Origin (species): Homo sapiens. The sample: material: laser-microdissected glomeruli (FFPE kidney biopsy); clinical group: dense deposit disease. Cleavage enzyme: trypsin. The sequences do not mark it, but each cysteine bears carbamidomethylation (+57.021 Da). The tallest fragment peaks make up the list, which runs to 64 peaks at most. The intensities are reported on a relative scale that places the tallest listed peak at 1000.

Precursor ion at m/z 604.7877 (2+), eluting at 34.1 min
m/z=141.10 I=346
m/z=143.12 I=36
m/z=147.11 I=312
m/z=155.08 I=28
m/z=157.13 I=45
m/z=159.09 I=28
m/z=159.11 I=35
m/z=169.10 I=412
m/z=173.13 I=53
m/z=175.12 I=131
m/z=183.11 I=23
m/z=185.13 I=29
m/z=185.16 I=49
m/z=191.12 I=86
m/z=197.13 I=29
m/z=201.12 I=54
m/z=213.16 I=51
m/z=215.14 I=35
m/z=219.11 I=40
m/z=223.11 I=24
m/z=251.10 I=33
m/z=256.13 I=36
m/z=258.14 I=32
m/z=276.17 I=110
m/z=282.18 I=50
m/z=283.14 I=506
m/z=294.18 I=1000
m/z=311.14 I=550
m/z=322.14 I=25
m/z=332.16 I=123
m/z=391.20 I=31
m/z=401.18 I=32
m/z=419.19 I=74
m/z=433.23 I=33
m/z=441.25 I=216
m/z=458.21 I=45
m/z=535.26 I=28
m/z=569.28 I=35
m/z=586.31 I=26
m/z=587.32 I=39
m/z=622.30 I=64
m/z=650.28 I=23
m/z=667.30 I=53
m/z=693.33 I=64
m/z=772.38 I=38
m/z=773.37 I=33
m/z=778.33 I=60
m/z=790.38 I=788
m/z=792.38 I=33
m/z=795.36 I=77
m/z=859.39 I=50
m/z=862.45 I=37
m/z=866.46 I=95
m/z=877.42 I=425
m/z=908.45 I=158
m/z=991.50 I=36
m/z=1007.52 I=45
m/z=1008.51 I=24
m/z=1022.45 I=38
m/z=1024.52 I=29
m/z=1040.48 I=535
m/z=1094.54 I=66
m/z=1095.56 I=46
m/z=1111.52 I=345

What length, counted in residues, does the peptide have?
Residue count: 11.

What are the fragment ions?
m/z 175.12: y1 +R
m/z 535.26: y4 +WSS
m/z 622.30: y5 +S
m/z 693.33: y6 +A
m/z 790.38: y7 +P
m/z 877.42: y8 +S
m/z 1040.48: y9 +Y
m/z 1111.52: y10 +A
m/z 169.10: b2 +PA
m/z 332.16: b3 +Y
m/z 419.19: b4 +S
m/z 772.38: y7-H2O
m/z 401.18: b4-H2O
m/z 141.10: a2
m/z 391.20: a4
m/z 223.11: YS-CO internal
m/z 251.10: YS internal
m/z 256.13: SPA internal
m/z 322.14: AYS internal
m/z 159.09: imm(W)

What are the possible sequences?
PAYSPASWSSR
Conf.: 99%
Next best: none in contention

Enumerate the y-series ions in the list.
y1, y4, y5, y6, y7, y8, y9 and y10.

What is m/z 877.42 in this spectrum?
mz=877.42; ion=y8; description=the last 8 residues (SPASWSSR), charge 1+